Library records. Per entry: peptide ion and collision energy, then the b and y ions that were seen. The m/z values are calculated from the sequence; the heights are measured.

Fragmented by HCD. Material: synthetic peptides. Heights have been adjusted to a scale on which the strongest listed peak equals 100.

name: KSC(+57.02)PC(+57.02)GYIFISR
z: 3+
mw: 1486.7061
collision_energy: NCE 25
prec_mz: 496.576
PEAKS
175.119|5 [y1]
188.121|1 [y3(2+)]
261.655|11 [y4(2+)]
262.151|15 [y2]
317.128|1 [b5(2+)]
318.197|8 [y5(2+)]
345.639|4 [b6(2+)]
375.235|32 [y3]
399.729|1 [y6(2+)]
427.170|11 [b7(2+)]
483.712|3 [b8(2+)]
522.303|100 [y4]
556.781|5 [y9(2+)]
633.248|4 [b5]
635.388|34 [y5]
690.270|26 [b6]
798.451|4 [y6]
853.333|45 [b7]
855.472|4 [y7]
966.417|14 [b8]
1113.486|2 [b9]

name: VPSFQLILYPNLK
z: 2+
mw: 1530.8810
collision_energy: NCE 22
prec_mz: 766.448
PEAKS
147.113|11 [y1]
197.128|9 [b2]
260.197|9 [y2]
284.160|12 [b3]
431.229|10 [b4]
471.293|70 [y4]
559.287|14 [b5]
634.356|57 [y5]
672.372|27 [b6]
716.914|100 [y12(2+)]
747.440|52 [y6]
785.456|28 [b7]
860.524|35 [y7]
898.540|29 [b8]
973.608|19 [y8]
1061.603|25 [b9]
1101.667|17 [y9]
1335.767|18 [y11]

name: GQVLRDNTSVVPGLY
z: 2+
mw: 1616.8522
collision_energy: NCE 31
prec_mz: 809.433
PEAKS
182.081|6 [y1]
186.087|1 [b2]
285.156|1 [b3]
295.165|16 [y2]
352.187|5 [y3]
442.733|1 [b8(2+)]
449.239|100 [y4]
486.249|1 [b9(2+)]
535.783|2 [b10(2+)]
548.308|7 [y5]
554.341|1 [b5]
585.317|1 [b11(2+)]
610.817|1 [y11(2+)]
662.354|1 [b13(2+)]
669.368|2 [b6]
718.896|1 [b14(2+)]
783.411|1 [b7]
884.458|1 [b8]
971.490|4 [b9]
1070.559|21 [b10]
1169.627|77 [b11]
1220.627|1 [y11]
1323.702|3 [b13]
1333.711|1 [y12]

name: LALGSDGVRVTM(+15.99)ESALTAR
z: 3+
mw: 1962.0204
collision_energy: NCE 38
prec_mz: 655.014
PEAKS
175.119|68 [y1]
185.128|100 [b2]
246.156|3 [y2]
347.204|11 [y3]
460.288|10 [y4]
531.325|11 [y5]
618.357|23 [y6]
625.830|4 [y11(2+)]
703.875|36 [y13(2+)]
747.400|16 [y7]
761.388|14 [y14(2+)]
804.904|16 [y15(2+)]
833.415|56 [y16(2+)]
889.957|24 [y17(2+)]
925.475|10 [y18(2+)]

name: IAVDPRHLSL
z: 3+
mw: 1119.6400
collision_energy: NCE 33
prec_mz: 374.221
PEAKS
110.071|7 [imm. H]
132.102|25 [y1]
185.128|51 [b2]
219.134|40 [y2]
284.197|4 [b3]
361.719|32 [y6(2+)]
395.222|3 [b7(2+)]
399.224|5 [b4]
419.233|3 [y7(2+)]
469.277|6 [y4]
496.277|1 [b5]
625.378|8 [y5]
652.378|2 [b6]
722.431|100 [y6]
789.437|5 [b7]
837.458|6 [y7]

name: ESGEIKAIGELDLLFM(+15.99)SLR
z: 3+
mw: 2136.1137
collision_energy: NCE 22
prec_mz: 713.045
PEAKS
175.119|9 [y1]
217.082|2 [b2]
274.103|1 [b3]
288.203|5 [y2]
335.173|10 [y5(2+)]
375.235|12 [y3]
391.715|11 [y6(2+)]
403.146|2 [b4]
448.257|7 [y7(2+)]
505.771|4 [y8(2+)]
507.759|5 [b10(2+)]
516.230|3 [b5]
522.270|20 [y4]
562.313|6 [y9(2+)]
564.301|5 [b11(2+)]
621.814|44 [b12(2+)]
644.325|1 [b6]
655.345|2 [y11(2+)]
669.339|100 [y5]
678.356|38 [b13(2+)]
711.887|2 [y12(2+)]
715.362|2 [b7]
734.898|17 [b14(2+)]
782.423|39 [y6]
808.432|4 [b15(2+)]
811.453|5 [y14(2+)]
828.446|4 [b8]
867.995|2 [y15(2+)]
881.950|3 [b16(2+)]
885.468|2 [b9]
895.507|10 [y7]
925.466|2 [b17(2+)]
961.027|4 [y17(2+)]
982.008|1 [b18(2+)]
1010.534|14 [y8]
1014.510|7 [b10]
1123.618|2 [y9]
1127.594|2 [b11]
1242.621|11 [b12]
1355.705|7 [b13]
1468.789|2 [b14]

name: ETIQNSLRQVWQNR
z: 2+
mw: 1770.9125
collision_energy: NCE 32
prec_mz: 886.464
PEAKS
175.119|63 [y1]
231.098|18 [b2]
289.162|19 [y2]
344.182|3 [b3]
417.220|22 [y3]
535.783|3 [b9(2+)]
550.310|10 [y8(2+)]
586.283|22 [b5]
593.826|9 [y9(2+)]
603.300|53 [y4]
650.847|13 [y10(2+)]
673.315|4 [b6]
702.368|21 [y5]
714.876|11 [y11(2+)]
771.418|11 [y12(2+)]
821.942|100 [y13(2+)]
830.427|46 [y6]
942.500|22 [b8]
1070.559|9 [b9]
1169.627|60 [b10]
1355.707|22 [b11]
1483.765|11 [b12]
1597.808|16 [b13]

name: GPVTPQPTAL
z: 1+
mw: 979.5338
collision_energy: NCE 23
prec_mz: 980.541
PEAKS
254.150|1 [b3]
355.198|7 [b4]
401.239|21 [y4]
452.250|1 [b5]
529.298|1 [y5]
580.309|44 [b6]
626.351|100 [y6]
677.362|2 [b7]
727.398|19 [y7]
778.409|7 [b8]
826.467|1 [y8]
849.446|22 [b9]
923.520|1 [y9]

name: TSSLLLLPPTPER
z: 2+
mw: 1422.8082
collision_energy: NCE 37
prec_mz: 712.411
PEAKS
175.119|5 [y1]
189.087|2 [b2]
276.119|3 [b3]
348.687|2 [y6(2+)]
389.203|5 [b4]
401.214|4 [y3]
502.287|5 [b5]
599.315|4 [y5]
615.371|3 [b6]
696.367|100 [y6]
728.455|1 [b7]
809.452|23 [y7]
922.536|20 [y8]
1035.620|10 [y9]
1148.704|1 [y10]
1235.736|1 [y11]

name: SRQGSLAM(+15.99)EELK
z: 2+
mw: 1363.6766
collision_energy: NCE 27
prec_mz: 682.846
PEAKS
147.113|63 [y1]
244.140|17 [b2]
260.197|100 [y2]
372.199|2 [b3]
389.239|18 [y3]
424.208|7 [b8(2+)]
429.220|4 [b4]
488.729|24 [b9(2+)]
516.253|5 [b5]
518.282|11 [y4]
553.251|48 [b10(2+)]
561.279|3 [y10(2+)]
609.793|12 [b11(2+)]
629.337|24 [b6]
665.317|19 [y5]
700.374|33 [b7]
736.355|14 [y6]
847.409|17 [b8]
849.439|5 [y7]
976.452|21 [b9]
993.492|9 [y9]
1105.494|94 [b10]
1121.551|11 [y10]
1218.578|54 [b11]

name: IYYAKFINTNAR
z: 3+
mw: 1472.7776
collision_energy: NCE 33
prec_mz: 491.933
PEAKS
175.119|12 [y1]
246.156|3 [y2]
277.155|13 [b2]
360.199|5 [y3]
440.218|1 [b3]
461.247|13 [y4]
482.272|42 [y8(2+)]
517.791|21 [y9(2+)]
575.290|46 [y5]
599.322|29 [y10(2+)]
639.350|1 [b5]
680.854|19 [y11(2+)]
688.374|69 [y6]
786.419|2 [b6]
835.442|100 [y7]
963.537|20 [y8]
1034.574|16 [y9]
1197.637|1 [y10]

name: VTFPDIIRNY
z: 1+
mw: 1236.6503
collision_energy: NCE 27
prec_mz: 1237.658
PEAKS
565.309|8 [y4]
673.356|8 [b6]
678.393|100 [y5]
890.473|10 [y7]
942.541|18 [b8]
1056.584|21 [b9]